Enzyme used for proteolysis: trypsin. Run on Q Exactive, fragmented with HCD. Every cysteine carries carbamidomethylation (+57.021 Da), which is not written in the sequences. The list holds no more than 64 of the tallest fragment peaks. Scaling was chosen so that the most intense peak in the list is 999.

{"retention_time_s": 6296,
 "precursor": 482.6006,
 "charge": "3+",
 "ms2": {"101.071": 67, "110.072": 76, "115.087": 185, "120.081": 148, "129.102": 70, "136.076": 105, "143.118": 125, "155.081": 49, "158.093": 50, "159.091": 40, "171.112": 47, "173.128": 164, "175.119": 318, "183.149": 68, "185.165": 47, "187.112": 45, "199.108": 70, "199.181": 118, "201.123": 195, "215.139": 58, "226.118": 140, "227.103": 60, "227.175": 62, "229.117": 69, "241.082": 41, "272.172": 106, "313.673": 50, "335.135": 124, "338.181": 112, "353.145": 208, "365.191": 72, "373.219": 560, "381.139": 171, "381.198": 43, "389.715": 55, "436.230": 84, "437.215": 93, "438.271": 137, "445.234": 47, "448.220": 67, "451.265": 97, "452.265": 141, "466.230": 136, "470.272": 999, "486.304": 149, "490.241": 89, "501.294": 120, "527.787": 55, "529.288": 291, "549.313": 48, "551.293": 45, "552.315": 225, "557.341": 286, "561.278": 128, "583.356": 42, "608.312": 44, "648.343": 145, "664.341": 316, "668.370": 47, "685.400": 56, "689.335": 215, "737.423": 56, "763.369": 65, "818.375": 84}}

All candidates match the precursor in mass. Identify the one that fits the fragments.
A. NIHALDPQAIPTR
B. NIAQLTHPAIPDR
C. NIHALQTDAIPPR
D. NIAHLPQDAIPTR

(A)
Match counts for b and y ions: 12 for A, 3 for B, 7 for C and 8 for D.

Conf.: 0.99
What each peak is: 101.071 imm(Q), 110.072 imm(H), 158.093 y1-NH3, 175.119 y1, 187.112 y3 2+, 365.191 b3, 373.219 y3, 381.198 b7 2+, 436.230 b4, 437.215 int(HALD), 445.234 b8 2+, 486.304 y4, 549.313 b5, 557.341 y5, 664.341 b6, 668.370 y6-NH3, 685.400 y6